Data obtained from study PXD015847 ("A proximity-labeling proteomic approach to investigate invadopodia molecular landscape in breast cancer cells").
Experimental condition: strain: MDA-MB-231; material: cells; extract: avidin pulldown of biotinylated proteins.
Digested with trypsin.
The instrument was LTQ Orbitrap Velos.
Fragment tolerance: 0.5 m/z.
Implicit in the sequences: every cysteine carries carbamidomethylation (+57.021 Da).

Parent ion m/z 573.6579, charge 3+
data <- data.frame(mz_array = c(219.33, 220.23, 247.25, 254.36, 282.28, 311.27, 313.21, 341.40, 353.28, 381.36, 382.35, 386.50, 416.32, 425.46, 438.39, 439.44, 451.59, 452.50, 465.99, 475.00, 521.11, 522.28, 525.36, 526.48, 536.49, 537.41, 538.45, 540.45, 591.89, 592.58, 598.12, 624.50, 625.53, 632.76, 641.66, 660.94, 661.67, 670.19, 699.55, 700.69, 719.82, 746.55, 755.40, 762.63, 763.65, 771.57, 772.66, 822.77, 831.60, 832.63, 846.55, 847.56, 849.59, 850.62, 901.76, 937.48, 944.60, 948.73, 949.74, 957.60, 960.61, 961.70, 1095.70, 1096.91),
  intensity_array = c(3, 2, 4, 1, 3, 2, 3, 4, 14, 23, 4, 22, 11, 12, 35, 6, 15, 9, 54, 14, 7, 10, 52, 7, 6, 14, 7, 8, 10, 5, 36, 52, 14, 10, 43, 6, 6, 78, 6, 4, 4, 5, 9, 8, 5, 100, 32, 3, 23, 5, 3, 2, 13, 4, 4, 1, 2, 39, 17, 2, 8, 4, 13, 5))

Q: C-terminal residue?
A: Lysine [K].

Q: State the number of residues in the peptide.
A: A total of 16 residues.

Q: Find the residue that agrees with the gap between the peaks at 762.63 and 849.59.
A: A residue mass of 87.03, that of serine (S), matches the observed gap of 86.96.

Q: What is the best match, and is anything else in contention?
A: (pyro)-QVAVRPQSVFVSPPPK (0.99)

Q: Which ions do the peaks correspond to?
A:
254.36 → a3+
282.28 → b3+
341.40 → y3+
353.28 → a4+
381.36 → b4+
382.35 → b4+ M+1
386.50 → y7++
416.32 → b8-H2O++
425.46 → b8++
438.39 → y4+
439.44 → y4+ M+1
465.99 → b9-H2O++
475.00 → b9++
525.36 → y5+
526.48 → y5+ M+1
537.41 → b5+
538.45 → b5+ M+1
591.89 → y11++
598.12 → b11++
624.50 → y6+
625.53 → y6+ M+1
641.66 → b12++
660.94 → y12-H2O++
670.19 → y12++
719.82 → y13++
755.40 → y14++
762.63 → b7+
763.65 → b7+ M+1
771.57 → y7+
772.66 → y7+ M+1
831.60 → b8-H2O+
832.63 → b8-H2O+ M+1
849.59 → b8+
850.62 → b8+ M+1
948.73 → b9+
949.74 → b9+ M+1
957.60 → y9+
1095.70 → b10+

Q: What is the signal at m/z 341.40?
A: Identity of m/z 341.40: y3+ - the last 3 residues (PPK), charge 1+.

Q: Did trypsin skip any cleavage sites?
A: No, none.